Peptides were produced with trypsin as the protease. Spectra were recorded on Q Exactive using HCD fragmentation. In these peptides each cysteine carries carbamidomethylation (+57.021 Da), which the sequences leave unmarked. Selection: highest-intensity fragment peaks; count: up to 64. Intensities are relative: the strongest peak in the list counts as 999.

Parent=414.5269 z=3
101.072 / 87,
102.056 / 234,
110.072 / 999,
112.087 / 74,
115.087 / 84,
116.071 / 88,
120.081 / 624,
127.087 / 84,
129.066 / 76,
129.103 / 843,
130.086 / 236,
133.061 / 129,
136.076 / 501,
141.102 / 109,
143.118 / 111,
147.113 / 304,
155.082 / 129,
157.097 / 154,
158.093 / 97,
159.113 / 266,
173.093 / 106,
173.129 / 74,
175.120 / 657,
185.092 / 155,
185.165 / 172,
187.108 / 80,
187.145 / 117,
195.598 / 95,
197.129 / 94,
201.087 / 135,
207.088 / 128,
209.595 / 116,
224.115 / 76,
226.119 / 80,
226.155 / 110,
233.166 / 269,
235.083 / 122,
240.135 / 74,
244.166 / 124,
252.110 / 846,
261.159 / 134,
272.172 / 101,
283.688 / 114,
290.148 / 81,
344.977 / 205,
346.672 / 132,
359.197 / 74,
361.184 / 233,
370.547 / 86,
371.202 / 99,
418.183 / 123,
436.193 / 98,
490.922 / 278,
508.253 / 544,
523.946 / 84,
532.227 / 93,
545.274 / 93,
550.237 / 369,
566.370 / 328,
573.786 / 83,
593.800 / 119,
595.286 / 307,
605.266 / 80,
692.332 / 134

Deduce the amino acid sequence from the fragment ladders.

The precursor at m/z 414.5269, charge 3+, has a neutral mass of 1240.559 Da.

From a start of water plus a proton (19.018), the y ions read from the C-terminal end:
y1 175.120: +156.102 = R
y2 290.148: +115.028 = D
y3 361.184: +71.036 = A
y4 508.253: +147.069 = F
y5 595.286: +87.033 = S
y6 692.332: +97.046 = P
Step from the final y ion to the whole peptide (MH+): 549.23 = a gap, not read here

b ladder, starting at 1.007 for a proton, read from the N-terminus:
b2 252.110: +251.103 = possibly H + N (order not shown)
b4 436.193: +184.083 = possibly P + S (order not shown)
b5 550.237: +114.044 = N

These steps get as far as (251.103 Da)(184.083 Da)NPSFADR, leaving the gaps open.

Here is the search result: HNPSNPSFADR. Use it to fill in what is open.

The gap of 251.103 is HN, calculated 251.102.
The gap of 184.083 is PS, calculated 184.085.
Total: 1240.558 Da calculated, 1240.559 Da from the precursor.

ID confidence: secure
Fragment ions: [(175.12, "y1 +R"), (290.15, "y2 +D"), (361.18, "y3 +A"), (508.25, "y4 +F"), (595.29, "y5 +S"), (692.33, "y6 +P"), (346.67, "y6 2+"), (252.11, "b2 +HN"), (436.19, "b4 +PS"), (550.24, "b5 +N"), (158.09, "y1-NH3"), (235.08, "b2-NH3"), (418.18, "b4-H2O"), (209.60, "b4-H2O 2+"), (532.23, "b5-H2O"), (224.12, "a2"), (157.10, "internal PS-CO"), (185.09, "internal PS"), (110.07, "immonium H"), (112.09, "immonium R-NH3"), (120.08, "immonium F")]